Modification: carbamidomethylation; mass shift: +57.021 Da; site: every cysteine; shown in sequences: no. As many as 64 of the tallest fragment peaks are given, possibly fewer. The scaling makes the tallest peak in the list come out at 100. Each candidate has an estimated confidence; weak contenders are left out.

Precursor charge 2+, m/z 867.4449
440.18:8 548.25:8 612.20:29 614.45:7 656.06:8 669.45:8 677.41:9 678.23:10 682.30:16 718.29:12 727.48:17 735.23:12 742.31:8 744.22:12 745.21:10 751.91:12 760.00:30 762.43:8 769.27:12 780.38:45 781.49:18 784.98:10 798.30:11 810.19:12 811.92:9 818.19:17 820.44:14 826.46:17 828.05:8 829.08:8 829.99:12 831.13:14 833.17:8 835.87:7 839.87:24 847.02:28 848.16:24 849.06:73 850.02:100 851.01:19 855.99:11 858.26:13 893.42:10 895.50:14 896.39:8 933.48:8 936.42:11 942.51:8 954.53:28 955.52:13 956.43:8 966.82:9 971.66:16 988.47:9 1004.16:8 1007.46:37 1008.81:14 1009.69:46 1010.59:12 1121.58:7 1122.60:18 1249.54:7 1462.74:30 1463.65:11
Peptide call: VGGGDVEIGGLPAPAGDPR - firm, 99%
Calculated monoisotopic mass: 1732.8744 Da | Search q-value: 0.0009 | Measured neutral mass: 1732.875 Da
Ion assignments: 780.38 y8 | 1007.46 y11 | 1462.74 b17 | 612.20 y6 | 954.53 b11 | 781.49 y8 M+1 | 1122.60 b13 | 727.48 b8 | 818.19 y18++ | 955.52 b11 M+1 | 1463.65 b17 M+1 | 936.42 b11-H2O | 893.42 y9 | 762.43 y8-H2O | 933.48 y10-NH3 | 614.45 b7 | 1249.54 y13

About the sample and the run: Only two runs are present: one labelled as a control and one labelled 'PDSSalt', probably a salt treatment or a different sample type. Protease for the digest: trypsin. The data were collected using CID fragmentation. MS2 resolution: low (0.5 m/z tolerance).